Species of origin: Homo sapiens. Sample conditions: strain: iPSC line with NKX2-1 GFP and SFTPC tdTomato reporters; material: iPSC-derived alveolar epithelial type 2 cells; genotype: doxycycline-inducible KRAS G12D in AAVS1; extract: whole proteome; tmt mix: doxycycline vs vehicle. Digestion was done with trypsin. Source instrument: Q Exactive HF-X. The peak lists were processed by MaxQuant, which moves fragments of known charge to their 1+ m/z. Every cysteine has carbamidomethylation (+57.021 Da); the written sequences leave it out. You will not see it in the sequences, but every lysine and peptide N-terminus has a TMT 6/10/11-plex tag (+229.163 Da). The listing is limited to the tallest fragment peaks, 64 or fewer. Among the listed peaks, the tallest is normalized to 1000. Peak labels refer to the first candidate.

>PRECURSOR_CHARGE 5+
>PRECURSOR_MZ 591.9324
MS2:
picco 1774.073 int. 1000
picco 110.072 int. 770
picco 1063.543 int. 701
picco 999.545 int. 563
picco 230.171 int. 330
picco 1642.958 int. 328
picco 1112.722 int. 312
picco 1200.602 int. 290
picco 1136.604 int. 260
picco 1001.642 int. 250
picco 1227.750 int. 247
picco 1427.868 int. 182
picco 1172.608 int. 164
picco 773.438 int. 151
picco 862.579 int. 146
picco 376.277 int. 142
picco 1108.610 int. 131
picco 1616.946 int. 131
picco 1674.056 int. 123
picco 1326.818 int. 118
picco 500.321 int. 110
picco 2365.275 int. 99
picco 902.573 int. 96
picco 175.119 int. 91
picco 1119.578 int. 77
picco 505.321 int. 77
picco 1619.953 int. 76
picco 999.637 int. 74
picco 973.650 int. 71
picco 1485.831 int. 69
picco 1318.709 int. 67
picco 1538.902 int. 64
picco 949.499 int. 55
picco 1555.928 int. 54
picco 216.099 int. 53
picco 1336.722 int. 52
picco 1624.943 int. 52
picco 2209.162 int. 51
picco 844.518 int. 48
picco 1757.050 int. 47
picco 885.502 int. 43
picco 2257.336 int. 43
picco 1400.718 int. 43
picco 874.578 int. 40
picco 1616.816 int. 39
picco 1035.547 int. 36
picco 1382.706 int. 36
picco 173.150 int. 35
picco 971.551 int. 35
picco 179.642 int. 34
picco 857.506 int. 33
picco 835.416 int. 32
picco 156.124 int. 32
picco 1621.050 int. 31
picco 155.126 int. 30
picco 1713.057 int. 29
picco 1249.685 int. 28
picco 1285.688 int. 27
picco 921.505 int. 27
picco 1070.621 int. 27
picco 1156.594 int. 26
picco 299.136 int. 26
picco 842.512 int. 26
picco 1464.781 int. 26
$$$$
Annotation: 376.277: y(1) +K; 505.321: y(2) +E; 862.579: y(3) +K; 999.637: y(4) +H; 500.321: y(4)++; 1112.722: y(5) +I; 1227.750: y(6) +D; 1326.818: y(7) +V; 1427.868: y(8) +T; 1555.928: y(9) +Q; 1642.958: y(10) +S; 1285.688: y(18)++; 949.499: b(6); 1063.543: b(7) +N; 1200.602: b(8) +H; 1400.718: b(10) +IS; 1538.902: y(9)-NH3; 1624.943: y(10)-H2O; 885.502: b(6)-CH4SO; 999.545: b(7)-CH4SO; 1136.604: b(8)-CH4SO; 1249.685: b(9)-CH4SO; 1336.722: b(10)-CH4SO; 1382.706: b(10)-H2O; 1464.781: b(11)-CH4SO; 921.505: a(6); 1035.547: a(7); 1172.608: a(8); 216.099: int SQ; 110.072: imm(H); 230.171: intact tag
Top candidate: RM[+15.9949]ESSINHISQTVDIHKEK
Confidence: 0.99
Molecular formula: C118[13C]12H218N33[15N]3O39S
Error: +1.3 ppm
Cleavages seen: 14 of 18
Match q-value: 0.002
Observed mass: 2954.626 Da
Residues the ladder does not order: M2-I6